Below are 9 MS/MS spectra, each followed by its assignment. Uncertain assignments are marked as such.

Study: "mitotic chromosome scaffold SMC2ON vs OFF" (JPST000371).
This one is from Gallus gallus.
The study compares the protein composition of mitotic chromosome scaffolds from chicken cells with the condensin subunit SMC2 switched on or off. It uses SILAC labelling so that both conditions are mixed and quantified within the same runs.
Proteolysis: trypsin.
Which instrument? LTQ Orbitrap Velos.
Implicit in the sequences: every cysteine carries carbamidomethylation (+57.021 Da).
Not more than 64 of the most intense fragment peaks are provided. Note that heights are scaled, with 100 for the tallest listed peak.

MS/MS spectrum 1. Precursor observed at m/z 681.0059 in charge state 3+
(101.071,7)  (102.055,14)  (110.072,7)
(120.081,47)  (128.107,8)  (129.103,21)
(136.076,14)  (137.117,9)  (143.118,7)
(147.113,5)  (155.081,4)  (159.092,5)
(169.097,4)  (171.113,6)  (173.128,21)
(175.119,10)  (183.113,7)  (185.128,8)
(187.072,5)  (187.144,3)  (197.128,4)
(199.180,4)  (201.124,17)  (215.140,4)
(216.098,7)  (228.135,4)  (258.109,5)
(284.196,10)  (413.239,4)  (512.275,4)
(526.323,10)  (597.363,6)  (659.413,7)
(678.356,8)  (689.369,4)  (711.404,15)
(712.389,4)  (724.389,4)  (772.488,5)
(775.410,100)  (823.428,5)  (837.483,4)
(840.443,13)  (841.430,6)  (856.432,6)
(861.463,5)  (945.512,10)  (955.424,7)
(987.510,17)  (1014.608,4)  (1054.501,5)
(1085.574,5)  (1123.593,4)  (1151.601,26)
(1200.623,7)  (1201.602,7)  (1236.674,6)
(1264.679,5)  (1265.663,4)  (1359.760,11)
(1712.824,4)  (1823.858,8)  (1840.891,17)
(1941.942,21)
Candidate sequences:
1. VTEDEMK[+8.0142]NVFENALEVR[+10.0083] | near certain, 99%
PTMs: a heavy SILAC label on K7 and a heavy SILAC label on R17 | Error: +0.3 ppm | Backbone bonds with an ion: 13 of 16 | Residues the ladder does not order: D4-K7
Peak annotations:
(101.071,7)(unknown)  (102.055,14)(Imm-E)  (110.072,7)(unknown)
(120.081,47)(Imm-F)  (128.107,8)(unknown)  (129.103,21)(unknown)
(136.076,14)(unknown)  (137.117,9)(unknown)  (143.118,7)(unknown)
(147.113,5)(unknown)  (155.081,4)(unknown)  (159.092,5)(unknown)
(169.097,4)(unknown)  (171.113,6)(unknown)  (173.128,21)(a2)
(175.119,10)(unknown)  (183.113,7)(b2-H2O)  (185.128,8)(y1)
(187.072,5)(unknown)  (187.144,3)(unknown)  (197.128,4)(unknown)
(199.180,4)(unknown)  (201.124,17)(b2)  (215.140,4)(unknown)
(216.098,7)(unknown)  (228.135,4)(unknown)  (258.109,5)(unknown)
(284.196,10)(y2)  (413.239,4)(y3)  (512.275,4)(unknown)
(526.323,10)(y4)  (597.363,6)(y5)  (659.413,7)(unknown)
(678.356,8)(unknown)  (689.369,4)(unknown)  (711.404,15)(y6)
(712.389,4)(unknown)  (724.389,4)(unknown)  (772.488,5)(unknown)
(775.410,100)(unknown)  (823.428,5)(y7-NH3)  (837.483,4)(unknown)
(840.443,13)(y7)  (841.430,6)(unknown)  (856.432,6)(y14++)
(861.463,5)(unknown)  (945.512,10)(unknown)  (955.424,7)(b8)
(987.510,17)(y8)  (1014.608,4)(unknown)  (1054.501,5)(b9)
(1085.574,5)(unknown)  (1123.593,4)(unknown)  (1151.601,26)(unknown)
(1200.623,7)(y10)  (1201.602,7)(unknown)  (1236.674,6)(unknown)
(1264.679,5)(unknown)  (1265.663,4)(unknown)  (1359.760,11)(unknown)
(1712.824,4)(unknown)  (1823.858,8)(y15-NH3)  (1840.891,17)(y15)
(1941.942,21)(y16)

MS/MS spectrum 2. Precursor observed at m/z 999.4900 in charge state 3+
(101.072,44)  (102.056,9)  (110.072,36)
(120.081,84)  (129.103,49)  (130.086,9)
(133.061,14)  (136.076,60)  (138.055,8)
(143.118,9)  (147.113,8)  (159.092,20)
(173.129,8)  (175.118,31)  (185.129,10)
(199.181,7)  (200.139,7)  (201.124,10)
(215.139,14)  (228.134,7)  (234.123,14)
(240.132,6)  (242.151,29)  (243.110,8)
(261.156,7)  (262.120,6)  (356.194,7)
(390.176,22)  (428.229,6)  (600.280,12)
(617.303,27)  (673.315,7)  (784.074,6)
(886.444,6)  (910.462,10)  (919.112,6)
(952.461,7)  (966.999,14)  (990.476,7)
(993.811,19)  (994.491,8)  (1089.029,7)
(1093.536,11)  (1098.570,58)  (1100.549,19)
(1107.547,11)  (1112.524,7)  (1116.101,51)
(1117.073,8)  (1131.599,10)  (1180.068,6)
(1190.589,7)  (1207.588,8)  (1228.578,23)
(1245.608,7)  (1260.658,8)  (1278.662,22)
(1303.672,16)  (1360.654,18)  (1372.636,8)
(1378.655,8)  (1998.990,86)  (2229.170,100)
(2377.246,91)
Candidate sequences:
1. LQWLHQ[+0.9840]QELSEMKHNLELTMAEMR | long shot, 15%
2. LQWLHQQ[+0.9840]ELSEMKHNLELTMAEMR | long shot, 15%
3. LQWLHQQELSEMKHN[+0.9840]LELTMAEMR | long shot, 15%
Peak annotations, assuming the first:
(101.072,44)(Imm-Q)  (102.056,9)(Imm-E)  (110.072,36)(Imm-H)
(120.081,84)(unknown)  (129.103,49)(unknown)  (130.086,9)(unknown)
(133.061,14)(unknown)  (136.076,60)(unknown)  (138.055,8)(unknown)
(143.118,9)(unknown)  (147.113,8)(unknown)  (159.092,20)(Imm-W)
(173.129,8)(unknown)  (175.118,31)(y1)  (185.129,10)(unknown)
(199.181,7)(unknown)  (200.139,7)(unknown)  (201.124,10)(unknown)
(215.139,14)(unknown)  (228.134,7)(unknown)  (234.123,14)(unknown)
(240.132,6)(unknown)  (242.151,29)(b2)  (243.110,8)(unknown)
(261.156,7)(unknown)  (262.120,6)(unknown)  (356.194,7)(unknown)
(390.176,22)(unknown)  (428.229,6)(b3)  (600.280,12)(unknown)
(617.303,27)(unknown)  (673.315,7)(unknown)  (784.074,6)(unknown)
(886.444,6)(b14-H2O++)  (910.462,10)(unknown)  (919.112,6)(y22+++)
(952.461,7)(b15++)  (966.999,14)(unknown)  (990.476,7)(unknown)
(993.811,19)(p-NH3+++)  (994.491,8)(unknown)  (1089.029,7)(unknown)
(1093.536,11)(y9)  (1098.570,58)(unknown)  (1100.549,19)(unknown)
(1107.547,11)(unknown)  (1112.524,7)(unknown)  (1116.101,51)(unknown)
(1117.073,8)(unknown)  (1131.599,10)(unknown)  (1180.068,6)(unknown)
(1190.589,7)(unknown)  (1207.588,8)(y10)  (1228.578,23)(y20++)
(1245.608,7)(unknown)  (1260.658,8)(unknown)  (1278.662,22)(unknown)
(1303.672,16)(unknown)  (1360.654,18)(unknown)  (1372.636,8)(unknown)
(1378.655,8)(unknown)  (1998.990,86)(b16-H2O)  (2229.170,100)(unknown)
(2377.246,91)(unknown)

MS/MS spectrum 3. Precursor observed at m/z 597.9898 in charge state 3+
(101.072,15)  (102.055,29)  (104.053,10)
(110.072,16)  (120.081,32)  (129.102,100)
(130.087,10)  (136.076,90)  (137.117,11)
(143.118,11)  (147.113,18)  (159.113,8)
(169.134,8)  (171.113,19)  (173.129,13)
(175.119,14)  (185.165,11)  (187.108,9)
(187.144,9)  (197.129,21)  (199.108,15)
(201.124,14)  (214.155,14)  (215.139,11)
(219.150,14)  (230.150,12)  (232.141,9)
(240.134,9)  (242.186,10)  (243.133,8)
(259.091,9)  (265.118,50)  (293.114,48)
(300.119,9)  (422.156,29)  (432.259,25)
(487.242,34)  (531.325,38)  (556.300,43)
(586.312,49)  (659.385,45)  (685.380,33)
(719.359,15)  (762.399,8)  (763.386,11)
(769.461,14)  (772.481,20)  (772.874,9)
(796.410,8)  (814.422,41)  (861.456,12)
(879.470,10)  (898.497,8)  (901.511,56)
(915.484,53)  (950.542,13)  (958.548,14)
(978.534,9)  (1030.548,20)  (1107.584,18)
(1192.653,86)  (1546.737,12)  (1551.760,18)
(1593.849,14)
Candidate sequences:
1. TPSQK[+8.0142]LESVEVVSNMK[+8.0142] | very likely, 90%
PTMs: a heavy SILAC label on K5 and a heavy SILAC label on K16 | Error: +3.2 ppm | Backbone bonds with an ion: 6 of 15 | Residues the ladder does not order: T1-P2, S3-S8, S13-K16
Peak annotations:
(101.072,15)(Imm-Q)  (102.055,29)(Imm-E)  (104.053,10)(Imm-M)
(110.072,16)(unknown)  (120.081,32)(unknown)  (129.102,100)(unknown)
(130.087,10)(unknown)  (136.076,90)(unknown)  (137.117,11)(y1-H2O)
(143.118,11)(unknown)  (147.113,18)(unknown)  (159.113,8)(unknown)
(169.134,8)(unknown)  (171.113,19)(a2)  (173.129,13)(unknown)
(175.119,14)(unknown)  (185.165,11)(unknown)  (187.108,9)(unknown)
(187.144,9)(unknown)  (197.129,21)(unknown)  (199.108,15)(b2)
(201.124,14)(unknown)  (214.155,14)(unknown)  (215.139,11)(unknown)
(219.150,14)(unknown)  (230.150,12)(unknown)  (232.141,9)(unknown)
(240.134,9)(unknown)  (242.186,10)(unknown)  (243.133,8)(unknown)
(259.091,9)(unknown)  (265.118,50)(unknown)  (293.114,48)(unknown)
(300.119,9)(unknown)  (422.156,29)(unknown)  (432.259,25)(unknown)
(487.242,34)(y4)  (531.325,38)(unknown)  (556.300,43)(unknown)
(586.312,49)(y5)  (659.385,45)(unknown)  (685.380,33)(y6)
(719.359,15)(unknown)  (762.399,8)(unknown)  (763.386,11)(unknown)
(769.461,14)(unknown)  (772.481,20)(unknown)  (772.874,9)(unknown)
(796.410,8)(y7-H2O)  (814.422,41)(y7)  (861.456,12)(b8-H2O)
(879.470,10)(b8)  (898.497,8)(unknown)  (901.511,56)(unknown)
(915.484,53)(unknown)  (950.542,13)(a9)  (958.548,14)(unknown)
(978.534,9)(b9)  (1030.548,20)(unknown)  (1107.584,18)(b10)
(1192.653,86)(unknown)  (1546.737,12)(unknown)  (1551.760,18)(unknown)
(1593.849,14)(y14)

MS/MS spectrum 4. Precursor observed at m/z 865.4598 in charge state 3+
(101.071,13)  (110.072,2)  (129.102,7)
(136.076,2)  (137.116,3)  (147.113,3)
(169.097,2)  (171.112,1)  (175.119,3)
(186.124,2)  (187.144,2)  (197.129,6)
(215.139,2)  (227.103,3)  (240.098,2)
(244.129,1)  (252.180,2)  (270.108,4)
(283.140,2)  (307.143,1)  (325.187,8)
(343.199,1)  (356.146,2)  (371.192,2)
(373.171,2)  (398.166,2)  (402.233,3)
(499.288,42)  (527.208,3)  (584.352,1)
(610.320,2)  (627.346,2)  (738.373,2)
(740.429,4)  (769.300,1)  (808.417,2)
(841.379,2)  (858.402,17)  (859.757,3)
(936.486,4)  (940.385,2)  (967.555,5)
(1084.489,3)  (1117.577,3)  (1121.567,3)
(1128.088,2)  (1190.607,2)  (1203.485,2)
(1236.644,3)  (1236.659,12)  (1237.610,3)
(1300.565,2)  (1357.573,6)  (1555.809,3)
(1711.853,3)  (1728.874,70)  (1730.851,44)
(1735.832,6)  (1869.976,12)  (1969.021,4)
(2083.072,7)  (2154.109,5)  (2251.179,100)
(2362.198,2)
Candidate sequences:
1. LTQPANVTNVSEGDKNVLSTPRPR at M+1 | very likely, 85%
PTMs: none | Backbone bonds with an ion: 9 of 23 | Residues the ladder does not order: L1-T2, T8-V10, S11-D14, K15-P23
Peak annotations:
(101.071,13)(Imm-Q)  (110.072,2)(unknown)  (129.102,7)(unknown)
(136.076,2)(unknown)  (137.116,3)(unknown)  (147.113,3)(unknown)
(169.097,2)(unknown)  (171.112,1)(unknown)  (175.119,3)(y1)
(186.124,2)(unknown)  (187.144,2)(a2)  (197.129,6)(b2-H2O)
(215.139,2)(b2)  (227.103,3)(unknown)  (240.098,2)(unknown)
(244.129,1)(unknown)  (252.180,2)(unknown)  (270.108,4)(unknown)
(283.140,2)(int(PAN))  (307.143,1)(unknown)  (325.187,8)(b3-H2O)
(343.199,1)(b3)  (356.146,2)(unknown)  (371.192,2)(unknown)
(373.171,2)(int(VSEG))  (398.166,2)(unknown)  (402.233,3)(unknown)
(499.288,42)(unknown)  (527.208,3)(unknown)  (584.352,1)(y10++)
(610.320,2)(unknown)  (627.346,2)(unknown)  (738.373,2)(unknown)
(740.429,4)(unknown)  (769.300,1)(unknown)  (808.417,2)(b8-NH3)
(841.379,2)(unknown)  (858.402,17)(unknown)  (859.757,3)(unknown)
(936.486,4)(unknown)  (940.385,2)(unknown)  (967.555,5)(unknown)
(1084.489,3)(unknown)  (1117.577,3)(y21-NH3++)  (1121.567,3)(unknown)
(1128.088,2)(unknown)  (1190.607,2)(unknown)  (1203.485,2)(unknown)
(1236.644,3)(b12-H2O)  (1236.659,12)(unknown)  (1237.610,3)(b12-NH3)
(1300.565,2)(unknown)  (1357.573,6)(unknown)  (1555.809,3)(y14)
(1711.853,3)(unknown)  (1728.874,70)(unknown)  (1730.851,44)(unknown)
(1735.832,6)(unknown)  (1869.976,12)(y17)  (1969.021,4)(y18)
(2083.072,7)(y19)  (2154.109,5)(y20)  (2251.179,100)(y21)
(2362.198,2)(y22-NH3)

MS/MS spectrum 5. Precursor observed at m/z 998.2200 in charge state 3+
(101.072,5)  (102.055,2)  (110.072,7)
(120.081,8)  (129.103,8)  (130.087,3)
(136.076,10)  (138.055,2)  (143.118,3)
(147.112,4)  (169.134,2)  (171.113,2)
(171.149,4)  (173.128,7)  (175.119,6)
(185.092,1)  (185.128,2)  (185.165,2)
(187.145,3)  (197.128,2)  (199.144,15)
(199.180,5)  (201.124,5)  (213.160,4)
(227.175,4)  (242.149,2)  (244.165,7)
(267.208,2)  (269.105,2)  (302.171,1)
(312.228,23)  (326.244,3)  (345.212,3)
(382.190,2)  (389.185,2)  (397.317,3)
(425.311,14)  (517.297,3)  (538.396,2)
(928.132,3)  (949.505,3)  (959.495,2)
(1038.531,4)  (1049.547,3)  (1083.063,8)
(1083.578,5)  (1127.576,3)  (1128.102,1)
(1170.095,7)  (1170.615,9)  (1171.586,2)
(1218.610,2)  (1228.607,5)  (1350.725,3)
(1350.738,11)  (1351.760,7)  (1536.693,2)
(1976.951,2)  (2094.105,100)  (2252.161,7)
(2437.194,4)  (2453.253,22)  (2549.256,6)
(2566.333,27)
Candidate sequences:
1. VVIIINSSAPPQSLQNELKAEEIEQLK at M+2 | very likely, 90%
PTMs: none | Backbone bonds with an ion: 11 of 26 | Residues the ladder does not order: P10-K19, A20-I23, E24-L26
Peak annotations:
(101.072,5)(Imm-Q)  (102.055,2)(Imm-E)  (110.072,7)(unknown)
(120.081,8)(unknown)  (129.103,8)(y1-H2O)  (130.087,3)(y1-NH3)
(136.076,10)(unknown)  (138.055,2)(unknown)  (143.118,3)(unknown)
(147.112,4)(y1)  (169.134,2)(unknown)  (171.113,2)(unknown)
(171.149,4)(a2)  (173.128,7)(int(SL-CO))  (175.119,6)(unknown)
(185.092,1)(unknown)  (185.128,2)(unknown)  (185.165,2)(int(VI-CO))
(187.145,3)(unknown)  (197.128,2)(unknown)  (199.144,15)(b2)
(199.180,5)(int(II-CO))  (201.124,5)(int(SL))  (213.160,4)(int(VI))
(227.175,4)(int(II))  (242.149,2)(int(LQ))  (244.165,7)(unknown)
(267.208,2)(unknown)  (269.105,2)(unknown)  (302.171,1)(unknown)
(312.228,23)(b3)  (326.244,3)(int(VII))  (345.212,3)(unknown)
(382.190,2)(unknown)  (389.185,2)(unknown)  (397.317,3)(a4)
(425.311,14)(b4)  (517.297,3)(y4)  (538.396,2)(b5)
(928.132,3)(unknown)  (949.505,3)(unknown)  (959.495,2)(y8)
(1038.531,4)(unknown)  (1049.547,3)(unknown)  (1083.063,8)(y19++)
(1083.578,5)(unknown)  (1127.576,3)(unknown)  (1128.102,1)(unknown)
(1170.095,7)(y21++)  (1170.615,9)(unknown)  (1171.586,2)(unknown)
(1218.610,2)(y22-NH3++)  (1228.607,5)(unknown)  (1350.725,3)(unknown)
(1350.738,11)(unknown)  (1351.760,7)(unknown)  (1536.693,2)(unknown)
(1976.951,2)(unknown)  (2094.105,100)(y18)  (2252.161,7)(y20)
(2437.194,4)(unknown)  (2453.253,22)(y22)  (2549.256,6)(unknown)
(2566.333,27)(y23)

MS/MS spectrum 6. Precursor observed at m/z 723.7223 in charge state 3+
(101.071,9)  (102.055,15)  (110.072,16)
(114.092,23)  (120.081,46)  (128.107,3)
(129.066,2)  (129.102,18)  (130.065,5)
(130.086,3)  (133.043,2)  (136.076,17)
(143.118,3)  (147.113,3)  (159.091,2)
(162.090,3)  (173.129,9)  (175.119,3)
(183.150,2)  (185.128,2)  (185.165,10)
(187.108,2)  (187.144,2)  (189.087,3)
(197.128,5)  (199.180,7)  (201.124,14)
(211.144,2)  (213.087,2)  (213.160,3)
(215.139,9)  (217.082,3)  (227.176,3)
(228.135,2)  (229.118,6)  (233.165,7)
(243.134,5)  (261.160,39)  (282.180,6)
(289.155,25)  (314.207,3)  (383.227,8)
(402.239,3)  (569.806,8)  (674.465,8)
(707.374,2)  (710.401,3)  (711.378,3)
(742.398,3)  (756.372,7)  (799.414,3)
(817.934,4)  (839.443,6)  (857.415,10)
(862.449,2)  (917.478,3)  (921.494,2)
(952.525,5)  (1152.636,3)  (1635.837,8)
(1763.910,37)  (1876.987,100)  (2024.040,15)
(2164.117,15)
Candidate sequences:
1. EIATVSSETVSLLEEVVTPR[+10.0083] | likely, 65%
Peak annotations:
(101.071,9)(unknown)  (102.055,15)(a1)  (110.072,16)(unknown)
(114.092,23)(unknown)  (120.081,46)(unknown)  (128.107,3)(unknown)
(129.066,2)(unknown)  (129.102,18)(unknown)  (130.065,5)(unknown)
(130.086,3)(unknown)  (133.043,2)(unknown)  (136.076,17)(unknown)
(143.118,3)(unknown)  (147.113,3)(unknown)  (159.091,2)(unknown)
(162.090,3)(unknown)  (173.129,9)(unknown)  (175.119,3)(unknown)
(183.150,2)(unknown)  (185.128,2)(y1)  (185.165,10)(unknown)
(187.108,2)(unknown)  (187.144,2)(unknown)  (189.087,3)(unknown)
(197.128,5)(unknown)  (199.180,7)(unknown)  (201.124,14)(unknown)
(211.144,2)(unknown)  (213.087,2)(unknown)  (213.160,3)(unknown)
(215.139,9)(a2)  (217.082,3)(unknown)  (227.176,3)(unknown)
(228.135,2)(unknown)  (229.118,6)(unknown)  (233.165,7)(unknown)
(243.134,5)(b2)  (261.160,39)(unknown)  (282.180,6)(y2)
(289.155,25)(unknown)  (314.207,3)(unknown)  (383.227,8)(y3)
(402.239,3)(unknown)  (569.806,8)(unknown)  (674.465,8)(unknown)
(707.374,2)(unknown)  (710.401,3)(y6)  (711.378,3)(unknown)
(742.398,3)(unknown)  (756.372,7)(unknown)  (799.414,3)(unknown)
(817.934,4)(unknown)  (839.443,6)(y7)  (857.415,10)(unknown)
(862.449,2)(unknown)  (917.478,3)(unknown)  (921.494,2)(unknown)
(952.525,5)(y8)  (1152.636,3)(y10)  (1635.837,8)(unknown)
(1763.910,37)(unknown)  (1876.987,100)(unknown)  (2024.040,15)(unknown)
(2164.117,15)(unknown)

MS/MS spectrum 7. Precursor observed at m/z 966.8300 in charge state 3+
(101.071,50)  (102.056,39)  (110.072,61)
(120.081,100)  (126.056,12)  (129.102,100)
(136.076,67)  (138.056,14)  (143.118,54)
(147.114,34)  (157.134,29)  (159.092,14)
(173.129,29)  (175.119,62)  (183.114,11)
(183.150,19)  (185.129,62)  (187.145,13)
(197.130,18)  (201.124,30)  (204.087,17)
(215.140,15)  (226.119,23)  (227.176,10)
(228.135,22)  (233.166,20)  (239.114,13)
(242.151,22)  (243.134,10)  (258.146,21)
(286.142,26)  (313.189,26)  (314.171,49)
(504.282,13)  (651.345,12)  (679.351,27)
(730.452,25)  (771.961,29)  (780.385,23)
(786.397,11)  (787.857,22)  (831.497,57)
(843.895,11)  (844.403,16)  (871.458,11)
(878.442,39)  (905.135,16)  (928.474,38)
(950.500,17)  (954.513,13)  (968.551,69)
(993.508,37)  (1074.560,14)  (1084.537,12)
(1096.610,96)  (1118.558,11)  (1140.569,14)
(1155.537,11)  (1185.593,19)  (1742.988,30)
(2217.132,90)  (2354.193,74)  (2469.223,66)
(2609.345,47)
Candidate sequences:
1. LAEIDHTEEDYKELIQHTLLESLR at M+3 | near certain, 99%
PTMs: none | Backbone bonds with an ion: 14 of 23 | Residues the ladder does not order: L1-A2, E8-D10, Y11-L14, E21-L23
Peak annotations:
(101.071,50)(Imm-Q)  (102.056,39)(Imm-E)  (110.072,61)(Imm-H)
(120.081,100)(unknown)  (126.056,12)(unknown)  (129.102,100)(unknown)
(136.076,67)(Imm-Y)  (138.056,14)(unknown)  (143.118,54)(unknown)
(147.114,34)(unknown)  (157.134,29)(a2)  (159.092,14)(unknown)
(173.129,29)(int(SL-CO))  (175.119,62)(y1)  (183.114,11)(int(SL-H2O))
(183.150,19)(unknown)  (185.129,62)(b2)  (187.145,13)(int(TL-CO))
(197.130,18)(int(TL-H2O))  (201.124,30)(int(SL))  (204.087,17)(unknown)
(215.140,15)(int(TL))  (226.119,23)(unknown)  (227.176,10)(int(LI))
(228.135,22)(unknown)  (233.166,20)(unknown)  (239.114,13)(int(HT))
(242.151,22)(int(IQ))  (243.134,10)(int(EI))  (258.146,21)(int(KE))
(286.142,26)(unknown)  (313.189,26)(unknown)  (314.171,49)(b3)
(504.282,13)(y4)  (651.345,12)(a6)  (679.351,27)(b6)
(730.452,25)(y6)  (771.961,29)(unknown)  (780.385,23)(b7)
(786.397,11)(unknown)  (787.857,22)(unknown)  (831.497,57)(y7)
(843.895,11)(b14++)  (844.403,16)(b14++ isotope)  (871.458,11)(unknown)
(878.442,39)(unknown)  (905.135,16)(unknown)  (928.474,38)(unknown)
(950.500,17)(unknown)  (954.513,13)(unknown)  (968.551,69)(y8)
(993.508,37)(unknown)  (1074.560,14)(unknown)  (1084.537,12)(unknown)
(1096.610,96)(y9)  (1118.558,11)(unknown)  (1140.569,14)(unknown)
(1155.537,11)(unknown)  (1185.593,19)(unknown)  (1742.988,30)(y14)
(2217.132,90)(y18)  (2354.193,74)(y19)  (2469.223,66)(y20)
(2609.345,47)(unknown)

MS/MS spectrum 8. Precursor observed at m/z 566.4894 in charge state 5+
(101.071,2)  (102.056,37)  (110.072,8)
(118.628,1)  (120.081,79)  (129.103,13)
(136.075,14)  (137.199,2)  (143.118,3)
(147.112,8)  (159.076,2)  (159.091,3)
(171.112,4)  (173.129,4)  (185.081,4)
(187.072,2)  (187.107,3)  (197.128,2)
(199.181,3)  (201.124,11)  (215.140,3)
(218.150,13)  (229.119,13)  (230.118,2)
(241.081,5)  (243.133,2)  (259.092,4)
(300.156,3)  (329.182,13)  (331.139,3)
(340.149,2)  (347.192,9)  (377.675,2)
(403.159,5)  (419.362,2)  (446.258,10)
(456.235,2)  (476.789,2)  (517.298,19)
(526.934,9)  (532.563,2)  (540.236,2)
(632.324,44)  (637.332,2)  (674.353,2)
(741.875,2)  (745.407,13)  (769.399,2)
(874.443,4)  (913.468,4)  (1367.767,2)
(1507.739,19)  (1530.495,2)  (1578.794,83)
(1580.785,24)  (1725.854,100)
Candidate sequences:
1. HKSPSDLWKEDLAAFVEELDAVEAK at M+1 | very likely, 90%
PTMs: none | Backbone bonds with an ion: 11 of 24 | Residues the ladder does not order: H1-A13, V16-E17
Peak annotations:
(101.071,2)(unknown)  (102.056,37)(Imm-E)  (110.072,8)(Imm-H)
(118.628,1)(unknown)  (120.081,79)(Imm-F)  (129.103,13)(y1-H2O)
(136.075,14)(unknown)  (137.199,2)(unknown)  (143.118,3)(int(AV-CO))
(147.112,8)(y1)  (159.076,2)(int(DA-CO))  (159.091,3)(Imm-W)
(171.112,4)(int(AV))  (173.129,4)(unknown)  (185.081,4)(unknown)
(187.072,2)(int(DA))  (187.107,3)(unknown)  (197.128,2)(unknown)
(199.181,3)(unknown)  (201.124,11)(y2-NH3)  (215.140,3)(int(EL-CO))
(218.150,13)(y2)  (229.119,13)(int(DL))  (230.118,2)(unknown)
(241.081,5)(int(EE-H2O))  (243.133,2)(int(EL))  (259.092,4)(int(EE))
(300.156,3)(int(DLA))  (329.182,13)(y3-H2O)  (331.139,3)(unknown)
(340.149,2)(unknown)  (347.192,9)(y3)  (377.675,2)(unknown)
(403.159,5)(unknown)  (419.362,2)(unknown)  (446.258,10)(y4)
(456.235,2)(unknown)  (476.789,2)(unknown)  (517.298,19)(y5)
(526.934,9)(b14+++)  (532.563,2)(unknown)  (540.236,2)(unknown)
(632.324,44)(y6)  (637.332,2)(unknown)  (674.353,2)(unknown)
(741.875,2)(unknown)  (745.407,13)(y7)  (769.399,2)(unknown)
(874.443,4)(y8)  (913.468,4)(unknown)  (1367.767,2)(unknown)
(1507.739,19)(b13)  (1530.495,2)(unknown)  (1578.794,83)(b14)
(1580.785,24)(unknown)  (1725.854,100)(b15)

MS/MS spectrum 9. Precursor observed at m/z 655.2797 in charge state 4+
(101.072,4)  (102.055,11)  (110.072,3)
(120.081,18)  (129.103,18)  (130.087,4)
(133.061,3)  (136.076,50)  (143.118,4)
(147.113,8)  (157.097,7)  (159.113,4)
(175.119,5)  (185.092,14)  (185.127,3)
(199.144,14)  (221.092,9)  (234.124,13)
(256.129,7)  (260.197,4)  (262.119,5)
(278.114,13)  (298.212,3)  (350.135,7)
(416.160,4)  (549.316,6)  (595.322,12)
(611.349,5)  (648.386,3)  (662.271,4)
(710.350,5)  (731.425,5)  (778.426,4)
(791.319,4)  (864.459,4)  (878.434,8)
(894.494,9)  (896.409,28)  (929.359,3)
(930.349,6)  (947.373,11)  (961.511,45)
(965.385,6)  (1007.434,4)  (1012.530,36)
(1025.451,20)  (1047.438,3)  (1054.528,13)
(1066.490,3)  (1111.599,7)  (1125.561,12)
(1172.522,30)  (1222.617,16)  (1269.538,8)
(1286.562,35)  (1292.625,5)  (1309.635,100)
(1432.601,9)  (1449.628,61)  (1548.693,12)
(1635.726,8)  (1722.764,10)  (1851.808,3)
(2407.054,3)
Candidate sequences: unassigned